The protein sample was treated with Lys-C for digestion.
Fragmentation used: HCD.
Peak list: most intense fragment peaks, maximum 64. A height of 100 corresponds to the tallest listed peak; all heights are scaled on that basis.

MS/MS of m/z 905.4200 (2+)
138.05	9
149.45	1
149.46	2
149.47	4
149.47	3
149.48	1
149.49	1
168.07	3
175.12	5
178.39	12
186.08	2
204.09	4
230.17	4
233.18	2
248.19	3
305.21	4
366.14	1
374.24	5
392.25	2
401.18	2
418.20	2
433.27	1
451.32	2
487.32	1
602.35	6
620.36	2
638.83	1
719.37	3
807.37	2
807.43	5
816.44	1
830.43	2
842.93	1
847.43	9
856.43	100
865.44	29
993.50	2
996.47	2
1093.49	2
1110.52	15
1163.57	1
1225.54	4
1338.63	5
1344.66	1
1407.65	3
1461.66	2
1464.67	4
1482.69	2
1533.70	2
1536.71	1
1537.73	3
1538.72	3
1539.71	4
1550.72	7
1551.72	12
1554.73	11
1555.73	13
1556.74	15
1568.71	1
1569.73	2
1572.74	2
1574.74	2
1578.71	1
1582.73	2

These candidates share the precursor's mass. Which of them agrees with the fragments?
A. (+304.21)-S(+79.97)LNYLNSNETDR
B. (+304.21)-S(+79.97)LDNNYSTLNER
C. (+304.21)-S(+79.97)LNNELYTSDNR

Option B, (+304.21)-S(+79.97)LDNNYSTLNER. Matched b and y ions by option: 3 for A, 7 for B and 3 for C.

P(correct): 99%
What each peak is: y1 (175.12); tag ion (305.21); y3-17 (401.18); y3 (418.20); b2-98 (487.32); b3-98 (602.35); y6 (719.37); b5-98 (830.43); prec-98^2 (856.43); b6-98 (993.50); y8 (996.47); y9-17 (1093.49); y9 (1110.52); y10 (1225.54); y11 (1338.63)